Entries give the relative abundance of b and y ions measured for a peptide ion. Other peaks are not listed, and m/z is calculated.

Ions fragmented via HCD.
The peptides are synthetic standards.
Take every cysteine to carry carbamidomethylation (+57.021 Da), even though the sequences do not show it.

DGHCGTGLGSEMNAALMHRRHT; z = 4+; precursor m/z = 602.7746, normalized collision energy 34
603.817[100] <y10^2>,
669.338[100] <y11^2>,
805.886[86] <y14^2>,
685.236[61] <b7>,
733.859[43] <y12^2>,
546.796[37] <y9^2>,
777.375[29] <y13^2>,
511.277[28] <y8^2>,
310.115[18] <b3>,
798.320[16] <b8>,
120.066[12] <y1>,
470.145[12] <b4>,
475.759[11] <y7^2>,
855.341[11] <b9>,
257.124[10] <y2>,
628.214[9] <b6>,
343.122[6] <b7^2>,
413.226[4] <y3>,
428.174[4] <b9^2>,
399.664[3] <b8^2>,
890.938[3] <y16^2>,
1071.416[3] <b11>,
173.056[2] <b2>,
314.611[2] <b6^2>,
353.696[2] <y5^2>,
419.217[2] <y6^2>,
471.690[2] <b10^2>,
862.428[2] <y15^2>,
942.373[2] <b10>,
129.066[1] <y2^2>,
536.212[1] <b11^2>

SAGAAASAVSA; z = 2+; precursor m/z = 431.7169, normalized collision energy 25
177.087[100] <y2>,
587.278[26] <b8>,
159.076[21] <b2>,
429.209[12] <b6>,
686.347[12] <b9>,
358.172[11] <b5>,
516.241[10] <b7>,
287.135[6] <b4>,
276.155[4] <y3>,
216.098[3] <b3>,
434.225[3] <y5>

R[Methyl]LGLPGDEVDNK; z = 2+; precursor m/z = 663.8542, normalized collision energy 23
1066.553[100] <b10>,
261.156[87] <y2>,
723.415[40] <b7>,
454.314[38] <b4>,
951.526[32] <b9>,
604.294[29] <y5>,
852.457[26] <b8>,
376.183[21] <y3>,
1180.596[17] <b11>,
873.395[15] <y8>,
475.251[14] <y4>,
147.113[13] <y1>,
533.780[3] <b10^2>,
284.208[2] <b2>,
426.732[2] <b8^2>,
476.267[2] <b9^2>,
590.801[2] <b11^2>

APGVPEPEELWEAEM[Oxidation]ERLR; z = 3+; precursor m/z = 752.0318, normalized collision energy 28
965.454[100] <y15^2>,
325.187[26] <b4>,
226.119[13] <b3>,
852.406[12] <y13^2>,
1043.499[8] <y17^2>,
169.097[4] <b2>,
916.928[2] <y14^2>,
175.119[1] <y1>

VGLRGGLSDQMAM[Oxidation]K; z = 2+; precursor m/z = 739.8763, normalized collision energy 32
855.468[100] <b9>,
983.527[63] <b10>,
1185.604[58] <b12>,
147.113[53] <y1>,
294.148[47] <y2>,
492.267[45] <b10^2>,
1114.567[34] <b11>,
365.185[29] <y3>,
426.282[13] <b4>,
557.787[13] <b11^2>,
593.306[11] <b12^2>,
653.409[11] <b7>,
428.238[8] <b9^2>

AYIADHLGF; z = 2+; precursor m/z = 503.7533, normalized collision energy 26
772.399[100] <y7>,
659.315[73] <y6>,
235.108[59] <b2>,
386.703[18] <y7^2>,
588.278[14] <y5>,
166.086[11] <y1>,
348.192[11] <b3>,
473.251[6] <y4>,
468.235[5] <y8^2>,
841.420[5] <b8>,
223.108[4] <y2>,
935.462[4] <y8>,
784.399[3] <b7>,
419.229[2] <b4>,
671.315[2] <b6>,
336.192[1] <y3>

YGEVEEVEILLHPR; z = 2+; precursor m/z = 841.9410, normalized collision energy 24
409.231[100] <y3>,
1234.679[95] <y10>,
272.172[91] <y2>,
877.525[86] <y7>,
1105.636[67] <y9>,
635.399[60] <y5>,
1411.710[56] <b12>,
976.594[55] <y8>,
350.135[50] <b3>,
1048.483[41] <b9>,
522.315[37] <y4>,
667.377[33] <y11^2>,
1161.567[33] <b10>,
806.357[31] <b7>,
748.483[30] <y6>,
449.203[23] <b4>,
707.288[22] <b6>,
935.399[21] <b8>,
578.246[19] <b5>,
760.409[18] <y13^2>,
1274.651[18] <b11>,
221.092[14] <b2>,
1333.747[14] <y11>,
731.899[12] <y12^2>

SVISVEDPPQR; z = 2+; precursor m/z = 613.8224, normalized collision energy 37
497.283[100] <y4>,
187.108[15] <b2>,
927.453[10] <y8>,
175.119[3] <y1>,
741.353[3] <y6>,
840.421[3] <y7>,
300.192[2] <b3>,
400.230[2] <y3>,
612.310[2] <y5>,
1040.537[2] <y9>,
387.224[1] <b4>

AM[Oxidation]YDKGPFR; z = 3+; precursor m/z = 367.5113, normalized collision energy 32
476.262[100] <y4>,
419.240[43] <y3>,
604.357[40] <y5>,
322.187[33] <y2>,
719.383[30] <y6>,
175.119[28] <y1>,
210.124[19] <y3^2>,
302.682[10] <y5^2>,
360.195[9] <y6^2>,
441.727[8] <y7^2>,
219.080[5] <b2>,
238.634[4] <y4^2>,
882.447[4] <y7>,
515.245[3] <y8^2>

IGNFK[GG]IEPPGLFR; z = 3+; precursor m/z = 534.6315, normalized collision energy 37
589.346[100] <y5>,
686.398[82] <y6>,
343.703[28] <y6^2>,
295.176[24] <y5^2>,
492.293[24] <y4>,
674.362[17] <b5>,
175.119[13] <y1>,
285.156[11] <b3>,
171.113[8] <b2>,
815.441[8] <y7>,
787.446[7] <b6>,
432.224[6] <b4>,
322.187[5] <y2>,
435.271[4] <y3>,
928.525[4] <y8>,
916.489[2] <b7>

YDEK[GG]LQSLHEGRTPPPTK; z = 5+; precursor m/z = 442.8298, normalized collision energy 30
442.266[100] <y4>,
560.299[70] <y10^2>,
660.357[69] <y12^2>,
147.113[56] <y1>,
279.098[37] <b2>,
724.386[33] <y13^2>,
491.769[28] <y9^2>,
520.955[27] <y14^3>,
483.260[25] <y13^3>,
373.868[21] <y10^3>,
616.841[21] <y11^2>,
440.574[19] <y12^3>,
345.213[18] <y3>,
427.248[18] <y8^2>,
780.928[15] <y14^2>,
248.160[12] <y2>,
853.489[10] <y8>,
601.667[8] <y15^3>,
524.258[6] <b12^3>,
408.140[5] <b3>

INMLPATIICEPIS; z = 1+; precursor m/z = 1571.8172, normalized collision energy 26
1100.566[100] <y10>,
854.480[76] <b8>,
1256.638[75] <b11>,
967.565[48] <b9>,
741.396[38] <b7>,
359.175[27] <b3>,
1127.595[27] <b10>,
472.259[21] <b4>,
316.187[13] <y3>,
932.476[13] <y8>,
718.344[12] <y6>,
605.260[11] <y5>,
1466.775[10] <b13>,
640.349[9] <b6>,
569.312[6] <b5>,
1213.650[6] <y11>,
219.134[4] <y2>,
228.134[4] <b2>